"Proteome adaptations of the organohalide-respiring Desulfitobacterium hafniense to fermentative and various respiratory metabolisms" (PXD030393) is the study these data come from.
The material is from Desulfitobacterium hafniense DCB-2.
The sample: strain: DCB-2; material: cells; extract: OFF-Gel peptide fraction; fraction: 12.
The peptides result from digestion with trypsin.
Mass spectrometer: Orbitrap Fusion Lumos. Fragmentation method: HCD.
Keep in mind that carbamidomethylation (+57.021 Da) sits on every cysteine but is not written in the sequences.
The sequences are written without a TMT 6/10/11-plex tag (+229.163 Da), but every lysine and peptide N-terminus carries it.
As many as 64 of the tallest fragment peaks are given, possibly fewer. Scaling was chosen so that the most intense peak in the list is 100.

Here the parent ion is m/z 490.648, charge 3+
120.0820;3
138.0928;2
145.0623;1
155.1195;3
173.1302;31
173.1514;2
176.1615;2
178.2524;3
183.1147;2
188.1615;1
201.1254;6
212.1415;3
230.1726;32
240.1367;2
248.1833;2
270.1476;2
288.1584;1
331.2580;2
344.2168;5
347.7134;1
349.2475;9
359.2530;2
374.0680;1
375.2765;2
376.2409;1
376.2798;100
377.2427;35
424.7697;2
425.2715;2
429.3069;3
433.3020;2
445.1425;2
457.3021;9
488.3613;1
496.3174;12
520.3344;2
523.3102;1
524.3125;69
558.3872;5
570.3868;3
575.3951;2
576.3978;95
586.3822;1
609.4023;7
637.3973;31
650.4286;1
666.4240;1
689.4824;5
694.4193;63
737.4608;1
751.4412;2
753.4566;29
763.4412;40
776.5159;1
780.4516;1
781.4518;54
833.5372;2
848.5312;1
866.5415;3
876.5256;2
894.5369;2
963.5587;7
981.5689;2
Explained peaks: 376.2798 (y1) | 576.3978 (y3) | 689.4824 (y4) | 776.5159 (y5) | 833.5372 (y6) | 377.2427 (b1) | 524.3125 (b2) | 637.3973 (b3) | 694.4193 (b4) | 781.4518 (b5) | 894.5369 (b6) | 981.5689 (b7) | 359.2530 (y1-17) | 558.3872 (y3-18) | 763.4412 (b5-18) | 876.5256 (b6-18) | 963.5587 (b7-18) | 349.2475 (a1) | 496.3174 (a2) | 609.4023 (a3) | 666.4240 (a4) | 753.4566 (a5) | 866.5415 (a6) | 145.0623 (internal GS) | 173.1302 (internal SI-28) | 183.1147 (internal SI-18) | 201.1254 (internal SI) | 270.1476 (internal SIS-18) | 288.1584 (internal SIS) | 120.0820 (Imm-F) | 230.1726 (cleaved tag)
Rank 1: FFLGSISLK - 99%
Molecular formula: C66[13C]8H118N12[15N]2O16 | Matched intensity: 91% | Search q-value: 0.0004 | Measured neutral mass: 1468.922 Da | Order not fixed by the main ion series: none